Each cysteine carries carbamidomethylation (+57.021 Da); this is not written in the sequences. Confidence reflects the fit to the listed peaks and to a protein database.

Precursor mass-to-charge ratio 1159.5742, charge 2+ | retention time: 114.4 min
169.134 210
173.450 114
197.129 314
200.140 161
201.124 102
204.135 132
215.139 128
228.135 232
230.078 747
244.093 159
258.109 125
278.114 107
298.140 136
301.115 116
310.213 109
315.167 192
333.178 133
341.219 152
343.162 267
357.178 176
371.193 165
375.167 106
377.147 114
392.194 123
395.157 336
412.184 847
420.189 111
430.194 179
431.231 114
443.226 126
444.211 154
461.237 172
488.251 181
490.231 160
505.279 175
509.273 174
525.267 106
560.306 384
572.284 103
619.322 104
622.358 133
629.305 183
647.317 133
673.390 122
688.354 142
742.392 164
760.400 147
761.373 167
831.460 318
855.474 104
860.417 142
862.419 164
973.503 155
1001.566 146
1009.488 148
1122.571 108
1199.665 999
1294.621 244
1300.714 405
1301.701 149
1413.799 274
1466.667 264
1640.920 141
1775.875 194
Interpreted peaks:
| m/z | ion |
|---|---|
| 761.373 | y7 |
| 862.419 | y8 |
| 1009.488 | y9 |
| 1122.571 | y10 |
| 1294.621 | y12 |
| 1466.667 | y14 |
| 1775.875 | y17 |
| 230.078 | b2 |
| 343.162 | b3 |
| 430.194 | b4 |
| 412.184 | b4-H2O |
| 525.267 | b5-H2O |
| 315.167 | a3 |
| 310.213 | int IPV |
Leading candidate: DNISIPVIGN[+0.9840]GDIFTGEDALEK - 0.90
Modified residues: deamidation on N10; Molecular formula: C101H160N24O38; Precursor mass error: +0.6 ppm; Intensity explained: 29%; Cleavages seen: 10 of 21; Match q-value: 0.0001; Species: Fusobacterium nucleatum; Observed mass: 2317.134 Da; Order taken from the database: D1-N2, P6-I8, G9-N10, G11-D12, G16-K22

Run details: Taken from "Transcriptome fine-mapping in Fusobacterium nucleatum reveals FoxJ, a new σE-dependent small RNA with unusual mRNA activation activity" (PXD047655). In terms of species, the sample is from Fusobacterium nucleatum subsp. nucleatum ATCC 23726. The sample: strain: ATCC 23726; material: cells; genome: NZ_CP028109.1. The protein sample was treated with trypsin for digestion. The instrument in this experiment was Orbitrap Fusion; ions were fragmented by HCD.